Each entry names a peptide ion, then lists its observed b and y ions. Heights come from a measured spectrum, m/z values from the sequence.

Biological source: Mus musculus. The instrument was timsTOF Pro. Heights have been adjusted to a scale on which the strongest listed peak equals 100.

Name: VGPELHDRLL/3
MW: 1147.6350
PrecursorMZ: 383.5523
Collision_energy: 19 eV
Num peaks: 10
327.190 12 y5++
383.732 10 y6++
401.287 7 y3+
448.253 16 y7++
496.780 32 y8++
516.314 11 y4+
525.291 100 y9++
653.373 32 y5+
766.457 8 y6+
895.500 8 y7+

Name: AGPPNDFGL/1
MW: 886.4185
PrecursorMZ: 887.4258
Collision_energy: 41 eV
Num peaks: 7
437.214 75 b5+
552.241 100 b6+
662.314 74 y6+
699.310 59 b7+
756.331 31 b8+
759.367 59 y7+
816.389 36 y8+

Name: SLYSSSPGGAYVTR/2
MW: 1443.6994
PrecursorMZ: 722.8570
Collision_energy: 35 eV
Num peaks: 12
364.187 61 b3+
375.235 44 y3+
451.219 100 b4+
538.298 41 y4+
625.283 37 b6+
666.357 21 y6+
722.336 41 b7+
723.378 62 y7+
820.431 96 y8+
907.463 42 y9+
994.495 68 y10+
1081.527 49 y11+

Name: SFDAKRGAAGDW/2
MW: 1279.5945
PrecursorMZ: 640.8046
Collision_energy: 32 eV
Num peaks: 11
350.135 73 b3+
448.183 30 y4+
705.368 58 b6+
732.342 27 y7+
762.389 100 b7+
833.426 45 b8+
860.437 59 y8+
931.474 29 y9+
961.485 24 b10+
1046.501 47 y10+
1076.512 45 b11+

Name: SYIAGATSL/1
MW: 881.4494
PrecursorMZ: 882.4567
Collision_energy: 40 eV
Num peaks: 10
320.182 24 y3+
364.187 38 b3+
435.224 5 b4+
448.240 45 y5+
492.245 35 b5+
519.277 61 y6+
563.282 100 b6+
632.361 31 y7+
664.330 69 b7+
751.362 36 b8+

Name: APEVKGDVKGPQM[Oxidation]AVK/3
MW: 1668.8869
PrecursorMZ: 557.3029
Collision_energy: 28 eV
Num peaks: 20
298.140 50 b3+
398.714 94 b8++
437.744 75 y8++
464.254 74 y4+
487.279 70 y9++
491.272 100 b10++
525.303 58 b5+
573.303 59 y11++
582.325 44 b6+
637.350 41 y12++
677.345 88 b13++
689.365 9 y6+
697.352 61 b7+
712.864 72 b14++
746.387 33 y7+
762.398 74 b15++
796.420 37 b8+
799.932 49 y15++
874.482 32 y8+
924.515 37 b9+

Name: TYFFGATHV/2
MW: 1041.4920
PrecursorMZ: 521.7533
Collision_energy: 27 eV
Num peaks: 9
356.193 14 y3+
412.187 30 b3+
427.230 26 y4+
484.251 59 y5+
559.255 15 b4+
631.320 56 y6+
778.388 100 y7+
788.361 10 b7+
941.452 11 y8+

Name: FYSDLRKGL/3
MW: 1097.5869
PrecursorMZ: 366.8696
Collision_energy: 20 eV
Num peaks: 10
311.139 23 b2+
317.218 24 y3+
394.735 78 y7++
398.171 16 b3+
473.319 9 y4+
476.267 100 y8++
513.198 38 b4+
586.404 26 y5+
701.430 43 y6+
788.462 18 y7+

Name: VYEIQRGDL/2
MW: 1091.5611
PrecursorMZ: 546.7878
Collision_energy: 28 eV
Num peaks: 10
304.150 60 y3+
392.182 5 b3+
460.251 30 y4+
588.310 41 y5+
701.394 69 y6+
789.425 45 b6+
830.437 100 y7+
846.447 33 b7+
961.474 45 b8+
993.500 51 y8+

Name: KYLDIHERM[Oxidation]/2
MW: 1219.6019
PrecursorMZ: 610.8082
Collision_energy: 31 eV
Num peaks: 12
322.154 13 y2+
405.250 64 b3+
451.197 83 y3+
520.277 49 b4+
588.256 100 y4+
633.361 33 b5+
701.340 52 y5+
770.420 27 b6+
816.367 90 y6+
899.462 27 b7+
929.451 87 y7+
1092.514 69 y8+

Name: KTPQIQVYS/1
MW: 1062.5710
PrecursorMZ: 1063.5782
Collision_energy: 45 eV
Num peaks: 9
455.261 41 b4+
496.240 29 y4+
568.345 57 b5+
696.404 40 b6+
737.383 20 y6+
795.472 91 b7+
834.436 100 y7+
935.483 32 y8+
958.536 49 b8+

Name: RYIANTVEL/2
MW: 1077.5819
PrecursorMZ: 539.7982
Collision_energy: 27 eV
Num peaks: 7
360.213 8 y3+
433.256 20 b3+
504.293 29 b4+
618.336 41 b5+
719.383 57 b6+
818.452 100 b7+
947.495 27 b8+

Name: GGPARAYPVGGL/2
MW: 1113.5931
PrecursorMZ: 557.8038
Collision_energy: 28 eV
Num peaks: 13
439.241 35 b5+
442.266 50 y5+
510.278 13 b6+
605.329 17 y6+
673.342 100 b7+
676.366 6 y7+
770.394 6 b8+
832.468 16 y8+
869.463 58 b9+
903.505 9 y9+
926.484 13 b10+
983.506 14 b11+
1000.557 7 y10+

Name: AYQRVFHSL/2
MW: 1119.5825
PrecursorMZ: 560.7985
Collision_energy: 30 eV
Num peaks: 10
356.193 41 y3+
503.261 53 y4+
519.267 28 b4+
602.330 9 y5+
618.336 26 b5+
758.431 32 y6+
765.404 100 b6+
886.489 54 y7+
902.463 28 b7+
1049.553 17 y8+